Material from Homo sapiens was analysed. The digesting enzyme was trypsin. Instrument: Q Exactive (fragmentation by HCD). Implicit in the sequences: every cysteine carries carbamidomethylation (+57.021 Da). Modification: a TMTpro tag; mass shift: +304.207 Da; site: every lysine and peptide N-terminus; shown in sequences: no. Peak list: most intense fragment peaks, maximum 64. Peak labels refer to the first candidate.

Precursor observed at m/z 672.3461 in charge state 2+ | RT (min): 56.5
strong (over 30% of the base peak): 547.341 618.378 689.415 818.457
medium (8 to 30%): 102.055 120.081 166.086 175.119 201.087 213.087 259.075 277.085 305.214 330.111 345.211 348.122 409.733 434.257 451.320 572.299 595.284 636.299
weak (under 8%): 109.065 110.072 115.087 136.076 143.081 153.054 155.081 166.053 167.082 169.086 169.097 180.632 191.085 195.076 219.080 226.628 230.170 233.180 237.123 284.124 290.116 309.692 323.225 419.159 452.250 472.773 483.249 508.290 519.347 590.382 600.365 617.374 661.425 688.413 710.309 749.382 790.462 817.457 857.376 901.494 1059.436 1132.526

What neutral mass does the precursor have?
Computed: 1342.678 Da. Method: (m/z − 1.00728) × 2.

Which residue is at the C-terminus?
F, phenylalanine.

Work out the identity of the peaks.
102.055 is immonium E; 115.087 is int AA-CO; 120.081 is immonium F; 143.081 is int AA; 166.086 is y1; 191.085 is int M[Oxidation]A-CO; 201.087 is int AE; 219.080 is int M[Oxidation]A; 237.123 is y2; 259.075 is int EM[Oxidation]-H2O; 277.085 is int EM[Oxidation]; 290.116 is int M[Oxidation]AA; 305.214 is tag ion; 330.111 is int AEM[Oxidation]-H2O; 348.122 is int AEM[Oxidation]; 419.159 is int AAEM[Oxidation]; 434.257 is b1; 519.347 is a2; 547.341 is b2; 590.382 is a3; 600.365 is b3-H2O; 618.378 is b3; 661.425 is a4; 689.415 is b4; 790.462 is a5; 818.457 is b5; 901.494 is b6-CH4SO

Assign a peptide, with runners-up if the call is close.
ELAAEM[Oxidation]AAAF, 0.99